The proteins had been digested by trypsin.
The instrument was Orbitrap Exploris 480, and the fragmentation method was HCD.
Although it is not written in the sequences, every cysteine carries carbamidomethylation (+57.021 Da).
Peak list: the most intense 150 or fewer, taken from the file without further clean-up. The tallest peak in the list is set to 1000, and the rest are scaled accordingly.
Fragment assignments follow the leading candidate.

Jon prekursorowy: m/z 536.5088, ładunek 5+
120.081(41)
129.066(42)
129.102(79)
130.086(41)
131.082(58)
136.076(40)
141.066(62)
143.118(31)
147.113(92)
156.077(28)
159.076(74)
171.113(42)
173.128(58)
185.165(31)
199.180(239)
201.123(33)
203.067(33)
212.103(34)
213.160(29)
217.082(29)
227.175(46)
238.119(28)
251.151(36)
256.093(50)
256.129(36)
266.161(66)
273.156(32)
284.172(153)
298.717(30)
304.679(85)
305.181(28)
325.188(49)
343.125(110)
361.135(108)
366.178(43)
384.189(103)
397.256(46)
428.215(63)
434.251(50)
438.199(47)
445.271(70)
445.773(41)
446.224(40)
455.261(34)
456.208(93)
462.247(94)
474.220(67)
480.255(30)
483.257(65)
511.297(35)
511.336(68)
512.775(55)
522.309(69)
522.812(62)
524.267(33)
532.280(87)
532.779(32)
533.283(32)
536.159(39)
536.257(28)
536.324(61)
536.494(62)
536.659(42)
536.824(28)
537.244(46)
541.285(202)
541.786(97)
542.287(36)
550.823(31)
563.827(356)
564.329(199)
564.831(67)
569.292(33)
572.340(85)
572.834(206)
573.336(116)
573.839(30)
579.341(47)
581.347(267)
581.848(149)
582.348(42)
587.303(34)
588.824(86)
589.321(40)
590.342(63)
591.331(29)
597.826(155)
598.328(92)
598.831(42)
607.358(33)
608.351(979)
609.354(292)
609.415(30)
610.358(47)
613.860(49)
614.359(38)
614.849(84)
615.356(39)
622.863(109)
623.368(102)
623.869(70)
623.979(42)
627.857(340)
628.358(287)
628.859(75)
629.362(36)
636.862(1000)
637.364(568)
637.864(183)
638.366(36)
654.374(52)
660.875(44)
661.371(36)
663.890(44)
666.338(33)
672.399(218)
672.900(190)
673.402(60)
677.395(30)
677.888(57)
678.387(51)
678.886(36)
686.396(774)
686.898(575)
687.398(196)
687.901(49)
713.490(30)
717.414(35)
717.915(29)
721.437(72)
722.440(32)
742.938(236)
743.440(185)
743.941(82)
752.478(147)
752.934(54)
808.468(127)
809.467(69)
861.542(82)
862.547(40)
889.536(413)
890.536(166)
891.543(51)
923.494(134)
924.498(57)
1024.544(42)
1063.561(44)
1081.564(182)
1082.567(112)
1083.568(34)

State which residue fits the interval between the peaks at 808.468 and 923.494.
With a residue mass of 115.027, aspartate (D) matches the gap of 115.026.

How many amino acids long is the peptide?
The peptide has 25 residues.

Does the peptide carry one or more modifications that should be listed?
None to report.

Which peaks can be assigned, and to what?
mz,ion
147.113,y1 +K
284.172,y2 +H
397.256,y3 +L
511.297,y4 +N
608.351,y5 +P
304.679,y5^2
721.437,y6 +I
808.468,y7 +S
923.494,y8 +D
462.247,y8^2
1024.544,y9 +T
512.775,y9^2
1081.564,y10 +G
541.285,y10^2
597.826,y11^2 +I
654.374,y12^2 +L
511.336,b5
752.478,b7 +IQ
889.536,b8 +H
445.271,b8^2
522.309,b10^2 +PG
572.834,b11^2 +T
636.862,b12^2 +Q
686.396,b13^2 +V
742.938,b14^2 +L
129.102,y1-18
130.086,y1-17
266.161,y2-18
591.331,y5-17
1063.561,y10-18
532.280,y10-18^2
588.824,y11-18^2
563.827,b11-18^2
627.857,b12-18^2
677.395,b13-18^2
677.888,b13-17^2
861.542,a8
131.082,int GT-28
141.066,int GT-18
143.118,int GL-28
159.076,int GT
171.113,int GL
173.128,int SI-28
185.165,int VL-28
199.180,int LI-28
201.123,int SI
203.067,int DS
212.103,int PN
213.160,int VL
217.082,int TD
227.175,int LI
238.119,int PGT-18
251.151,int LH
256.129,int PGT
325.188,int IPN
361.135,int GTDS
384.189,int PGTQ
483.257,int PGTQV
305.181,y5^2 M+1
445.773,b8^2 M+1
522.812,b10^2 M+1
532.779,y10-18^2 M+1
533.283,y10-18^2 M+2
541.786,y10^2 M+1
542.287,y10^2 M+2
564.329,b11-18^2 M+1
564.831,b11-18^2 M+2
573.336,b11^2 M+1
573.839,b11^2 M+2
589.321,y11-18^2 M+1
598.328,y11^2 M+1
598.831,y11^2 M+2
609.354,y5 M+1
610.358,y5 M+2
628.358,b12-18^2 M+1
628.859,b12-18^2 M+2
629.362,b12-18^2 M+3
637.364,b12^2 M+1
637.864,b12^2 M+2
638.366,b12^2 M+3
678.387,b13-17^2 M+1
678.886,b13-17^2 M+2
686.898,b13^2 M+1
687.398,b13^2 M+2
687.901,b13^2 M+3
722.440,y6 M+1
743.440,b14^2 M+1
743.941,b14^2 M+2
809.467,y7 M+1
862.547,a8 M+1
890.536,b8 M+1
891.543,b8 M+2
924.498,y8 M+1
1082.567,y10 M+1
1083.568,y10 M+2

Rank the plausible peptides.
LRGLAIQHPGTQVLIGTDSIPNLHK (very strong)